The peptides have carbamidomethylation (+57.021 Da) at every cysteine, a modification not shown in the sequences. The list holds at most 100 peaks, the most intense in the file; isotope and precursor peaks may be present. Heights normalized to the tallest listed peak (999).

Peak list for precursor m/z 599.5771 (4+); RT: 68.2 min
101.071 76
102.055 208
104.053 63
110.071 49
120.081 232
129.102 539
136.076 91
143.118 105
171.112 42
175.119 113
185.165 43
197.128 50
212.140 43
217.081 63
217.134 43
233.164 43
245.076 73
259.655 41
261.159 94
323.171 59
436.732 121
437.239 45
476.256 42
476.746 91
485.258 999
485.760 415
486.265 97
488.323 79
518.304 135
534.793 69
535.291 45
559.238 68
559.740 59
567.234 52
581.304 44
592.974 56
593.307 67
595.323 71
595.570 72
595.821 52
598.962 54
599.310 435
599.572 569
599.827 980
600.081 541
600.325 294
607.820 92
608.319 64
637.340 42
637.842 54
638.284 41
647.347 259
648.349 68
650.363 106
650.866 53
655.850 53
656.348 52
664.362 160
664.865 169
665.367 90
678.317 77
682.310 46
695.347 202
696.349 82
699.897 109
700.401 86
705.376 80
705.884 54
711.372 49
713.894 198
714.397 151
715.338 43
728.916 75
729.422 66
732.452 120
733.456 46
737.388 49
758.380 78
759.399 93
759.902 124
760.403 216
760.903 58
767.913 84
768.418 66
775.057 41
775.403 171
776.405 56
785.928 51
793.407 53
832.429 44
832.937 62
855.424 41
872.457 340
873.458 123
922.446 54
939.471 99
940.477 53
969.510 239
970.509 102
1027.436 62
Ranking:
1. (-17.03)-QIKNNNPFKFLVPPQESQKR - 99%
Calculated monoisotopic mass: 2394.2808 Da
Mass error: -0.6 ppm
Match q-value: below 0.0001
Precursor neutral mass: 2394.279 Da
Peak assignments: y1 at 175.12, y4 at 518.30, y4^2 at 259.66, y5 at 647.35, y6 at 775.40, y7 at 872.46, y7^2 at 436.73, y8 at 969.51, y8^2 at 485.26, y9^2 at 534.79, y11^2 at 664.87, y12^2 at 728.92, b5 at 581.30, b6 at 695.35, b8 at 939.47, b10^2 at 607.82, b11^2 at 664.36, b12^2 at 713.89, y6-NH3 at 758.38, y7-NH3 at 855.42, y8-H2O^2 at 476.26, y8-NH3^2 at 476.75, b6-NH3 at 678.32, b8-NH3 at 922.45, b11-NH3^2 at 655.85, b12-NH3^2 at 705.38, a2 at 197.13, precursor-NH3^4 at 595.32, precursor^4 at 599.57, internal-ES at 217.08, internal-FL-CO at 233.16, internal-FL at 261.16, internal-PPQ at 323.17, internal-KFLV at 488.32, Q immonium at 101.07, E immonium at 102.06, F immonium at 120.08, y8^2 iso1 at 485.76, y8^2 iso2 at 486.27, y9^2 iso1 at 535.29, precursor-NH3^4 iso1 at 595.57, precursor-NH3^4 iso2 at 595.82, precursor^4 iso1 at 599.83, precursor^4 iso2 at 600.08, b10^2 iso1 at 608.32, y5 iso1 at 648.35, b11-NH3^2 iso1 at 656.35, y11^2 iso1 at 665.37, b6 iso1 at 696.35, b12-NH3^2 iso1 at 705.88, b12^2 iso1 at 714.40, y12^2 iso1 at 729.42, y6 iso1 at 776.41, y7 iso1 at 873.46, b8 iso1 at 940.48, y8 iso1 at 970.51

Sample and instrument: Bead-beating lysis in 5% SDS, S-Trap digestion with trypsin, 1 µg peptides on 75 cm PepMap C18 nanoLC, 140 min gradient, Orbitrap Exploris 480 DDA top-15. Recorded for this sample: material: tempeh; extract: SDS lysate, S-Trap tryptic peptides. The digest was prepared with trypsin. Fragmentation by HCD; spectra measured on Orbitrap Exploris 480.